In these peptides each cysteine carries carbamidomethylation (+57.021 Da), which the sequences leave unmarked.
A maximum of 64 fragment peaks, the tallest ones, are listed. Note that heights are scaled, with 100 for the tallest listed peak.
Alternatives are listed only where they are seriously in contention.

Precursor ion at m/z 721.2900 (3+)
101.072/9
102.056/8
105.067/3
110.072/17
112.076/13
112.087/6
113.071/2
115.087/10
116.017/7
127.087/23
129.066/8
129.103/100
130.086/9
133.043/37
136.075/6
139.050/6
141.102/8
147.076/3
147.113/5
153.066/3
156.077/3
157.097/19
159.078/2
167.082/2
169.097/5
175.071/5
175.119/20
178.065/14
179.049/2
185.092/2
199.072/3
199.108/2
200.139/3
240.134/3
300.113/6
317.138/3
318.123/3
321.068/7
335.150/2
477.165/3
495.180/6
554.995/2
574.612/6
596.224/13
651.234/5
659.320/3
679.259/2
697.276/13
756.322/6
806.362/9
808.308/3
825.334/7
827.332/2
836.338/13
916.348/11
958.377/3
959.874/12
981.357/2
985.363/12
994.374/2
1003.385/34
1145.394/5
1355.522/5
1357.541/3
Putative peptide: GVSSCCRPLCCQTTCCR
Probability: 99%
Also possible: none found
Modifications: only the fixed ones | Formula: C79H136N30O29S6 | Measured neutral mass: 2160.848 Da
Annotated peaks:
101.072/9 = imm Q
102.056/8 = ?
105.067/3 = ?
110.072/17 = ?
112.076/13 = ?
112.087/6 = imm R-NH3
113.071/2 = ?
115.087/10 = ?
116.017/7 = ?
127.087/23 = ?
129.066/8 = ?
129.103/100 = a2
130.086/9 = ?
133.043/37 = imm C(cam)
136.075/6 = ?
139.050/6 = ?
141.102/8 = ?
147.076/3 = int(SS-CO)
147.113/5 = ?
153.066/3 = ?
156.077/3 = ?
157.097/19 = b2
159.078/2 = ?
167.082/2 = ?
169.097/5 = ?
175.071/5 = int(SS)
175.119/20 = y1
178.065/14 = ?
179.049/2 = ?
185.092/2 = ?
199.072/3 = ?
199.108/2 = ?
200.139/3 = ?
240.134/3 = ?
300.113/6 = ?
317.138/3 = y2-H2O
318.123/3 = y2-NH3
321.068/7 = int(CC)
335.150/2 = y2
477.165/3 = ?
495.180/6 = y3
554.995/2 = ?
574.612/6 = ?
596.224/13 = y4
651.234/5 = ?
659.320/3 = ?
679.259/2 = y5-H2O
697.276/13 = y5
756.322/6 = y11++
806.362/9 = ?
808.308/3 = y6-NH3
825.334/7 = y6
827.332/2 = y12-H2O++
836.338/13 = y12++
916.348/11 = y13++
958.377/3 = ?
959.874/12 = y14++
981.357/2 = ?
985.363/12 = y7
994.374/2 = b16++
1003.385/34 = y15++
1145.394/5 = y8
1355.522/5 = y10
1357.541/3 = ?

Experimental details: Sample: Homo sapiens. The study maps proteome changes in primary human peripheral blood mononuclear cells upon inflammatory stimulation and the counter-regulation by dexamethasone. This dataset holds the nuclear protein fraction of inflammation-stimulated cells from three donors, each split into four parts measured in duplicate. Conditions of this sample: material: peripheral blood mononuclear cells; treatment: inflammatory stimulation; extract: nuclear proteins; method: Q Exactive LC-MS/MS. The peptide ions were fragmented by HCD.